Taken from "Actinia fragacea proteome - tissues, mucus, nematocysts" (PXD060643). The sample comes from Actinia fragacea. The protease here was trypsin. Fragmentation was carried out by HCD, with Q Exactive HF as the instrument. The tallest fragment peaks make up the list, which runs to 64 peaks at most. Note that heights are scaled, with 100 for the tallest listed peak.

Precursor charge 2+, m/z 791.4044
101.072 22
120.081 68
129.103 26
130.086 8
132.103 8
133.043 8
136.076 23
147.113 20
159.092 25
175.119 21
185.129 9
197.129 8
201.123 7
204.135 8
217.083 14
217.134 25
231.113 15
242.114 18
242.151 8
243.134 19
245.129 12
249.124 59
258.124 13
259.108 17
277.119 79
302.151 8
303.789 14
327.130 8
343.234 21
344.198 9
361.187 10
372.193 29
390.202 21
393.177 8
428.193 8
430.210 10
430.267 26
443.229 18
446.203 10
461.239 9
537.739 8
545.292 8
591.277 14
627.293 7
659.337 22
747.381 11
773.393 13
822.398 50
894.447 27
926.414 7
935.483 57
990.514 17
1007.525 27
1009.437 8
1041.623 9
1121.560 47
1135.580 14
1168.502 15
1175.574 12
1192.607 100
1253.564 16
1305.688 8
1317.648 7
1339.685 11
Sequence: EFIAWLYNDSPVK (near certain, 99%)
Mass error: +4.3 ppm; Intensity explained: 62%; Bonds covered: 10 of 12; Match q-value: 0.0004; Precursor neutral mass: 1580.794 Da
Fragment matches:
101.072 22 ?
120.081 68 imm(F)
129.103 26 y1-H2O
130.086 8 y1-NH3
132.103 8 ?
133.043 8 ?
136.076 23 imm(Y)
147.113 20 y1
159.092 25 imm(W)
175.119 21 ?
185.129 9 int. IA
197.129 8 int. PV
201.123 7 ?
204.135 8 ?
217.083 14 ?
217.134 25 ?
231.113 15 ?
242.114 18 ?
242.151 8 ?
243.134 19 ?
245.129 12 ?
249.124 59 a2
258.124 13 int. AW
259.108 17 b2-H2O
277.119 79 b2
302.151 8 ?
303.789 14 ?
327.130 8 ?
343.234 21 y3
344.198 9 ?
361.187 10 ?
372.193 29 b3-H2O
390.202 21 b3
393.177 8 ?
428.193 8 ?
430.210 10 ?
430.267 26 y4
443.229 18 b4-H2O
446.203 10 ?
461.239 9 b4
537.739 8 ?
545.292 8 y5
591.277 14 ?
627.293 7 ?
659.337 22 y6
747.381 11 ?
773.393 13 ?
822.398 50 y7
894.447 27 ?
926.414 7 ?
935.483 57 y8
990.514 17 ?
1007.525 27 ?
1009.437 8 ?
1041.623 9 ?
1121.560 47 y9
1135.580 14 ?
1168.502 15 ?
1175.574 12 y10-NH3
1192.607 100 y10
1253.564 16 ?
1305.688 8 y11
1317.648 7 ?
1339.685 11 ?